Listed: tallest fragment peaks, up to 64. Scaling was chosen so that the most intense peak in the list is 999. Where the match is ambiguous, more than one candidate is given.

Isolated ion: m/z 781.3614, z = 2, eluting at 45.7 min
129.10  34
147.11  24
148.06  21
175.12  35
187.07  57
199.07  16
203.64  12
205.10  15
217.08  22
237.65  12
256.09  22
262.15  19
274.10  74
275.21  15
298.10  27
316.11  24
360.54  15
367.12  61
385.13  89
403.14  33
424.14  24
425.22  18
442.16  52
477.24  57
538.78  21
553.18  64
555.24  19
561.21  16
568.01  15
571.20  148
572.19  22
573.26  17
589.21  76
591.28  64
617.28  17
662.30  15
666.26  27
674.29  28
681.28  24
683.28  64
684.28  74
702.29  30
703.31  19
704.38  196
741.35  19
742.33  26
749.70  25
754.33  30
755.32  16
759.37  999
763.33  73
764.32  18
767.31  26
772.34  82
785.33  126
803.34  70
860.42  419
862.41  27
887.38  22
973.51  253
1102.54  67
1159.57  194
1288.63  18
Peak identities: {"175.12": "y1", "187.07": "b2", "199.07": "internal SQ(deam)-H2O", "217.08": "internal SQ(deam)", "256.09": "b3-H2O", "262.15": "y2", "274.10": "b3", "298.10": "internal Q(deam)GE-H2O", "316.11": "internal Q(deam)GE", "385.13": "b4-H2O", "403.14": "b4", "442.16": "b5-H2O", "477.24": "y4", "561.21": "a6", "571.20": "b6-H2O", "589.21": "b6", "591.28": "y5", "684.28": "b7-H2O", "702.29": "b7", "759.37": "y7", "785.33": "b8-H2O", "803.34": "b8", "860.42": "y8", "973.51": "y9", "1102.54": "y10", "1159.57": "y11"}
Candidate: EGSQ(deam)GELTPANSQSR
Probability correct: 99%
Could also be: none
PTMs: deamidation on Q4
Monoisotopic mass: 1560.7016 Da
Intensity explained: 72%
Backbone bonds with an ion: 11 of 14
Source protein: COP9 signalosome complex subunit 1 (GPS1, Q13098)
Position in protein: 472-486
Stretches of unproven order: E1-G2, P9-A10, S12-Q13

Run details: organism=Homo sapiens. Sample conditions: material: glioblastoma cell line cells. Fragmented by HCD.